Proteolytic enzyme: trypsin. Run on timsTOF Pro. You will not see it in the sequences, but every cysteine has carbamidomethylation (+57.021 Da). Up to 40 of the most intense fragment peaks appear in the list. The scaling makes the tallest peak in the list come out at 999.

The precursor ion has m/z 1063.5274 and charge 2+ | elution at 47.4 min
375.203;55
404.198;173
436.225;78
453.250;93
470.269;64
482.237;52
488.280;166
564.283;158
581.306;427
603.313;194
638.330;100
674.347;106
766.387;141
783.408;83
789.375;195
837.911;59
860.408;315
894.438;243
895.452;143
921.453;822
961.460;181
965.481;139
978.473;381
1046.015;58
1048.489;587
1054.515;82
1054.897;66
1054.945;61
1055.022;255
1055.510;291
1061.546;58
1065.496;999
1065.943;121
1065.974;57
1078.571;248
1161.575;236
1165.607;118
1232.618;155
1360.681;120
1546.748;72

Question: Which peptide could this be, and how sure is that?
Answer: AANPAQGQRAISTADADLEAR 0.98

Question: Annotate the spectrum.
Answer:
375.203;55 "y3"
404.198;173 "n/a"
436.225;78 "n/a"
453.250;93 "n/a"
470.269;64 "y4-18"
482.237;52 "internal-PAQGQ"
488.280;166 "y4"
564.283;158 "n/a"
581.306;427 "n/a"
603.313;194 "y5"
638.330;100 "n/a"
674.347;106 "y6"
766.387;141 "n/a"
783.408;83 "n/a"
789.375;195 "y7"
837.911;59 "n/a"
860.408;315 "y8"
894.438;243 "b9"
895.452;143 "n/a"
921.453;822 "n/a"
961.460;181 "y9"
965.481;139 "b10"
978.473;381 "n/a"
1046.015;58 "n/a"
1048.489;587 "y10"
1054.515;82 "precursor-18(2+)"
1054.897;66 "n/a"
1054.945;61 "n/a"
1055.022;255 "precursor-17(2+)"
1055.510;291 "n/a"
1061.546;58 "b11-17"
1065.496;999 "n/a"
1065.943;121 "n/a"
1065.974;57 "n/a"
1078.571;248 "b11"
1161.575;236 "y11"
1165.607;118 "b12"
1232.618;155 "y12"
1360.681;120 "n/a"
1546.748;72 "n/a"

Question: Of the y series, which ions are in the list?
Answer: y3, y4, y5, y6, y7, y8, y9, y10, y11 and y12.

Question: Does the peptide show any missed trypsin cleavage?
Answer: 1 (after R9).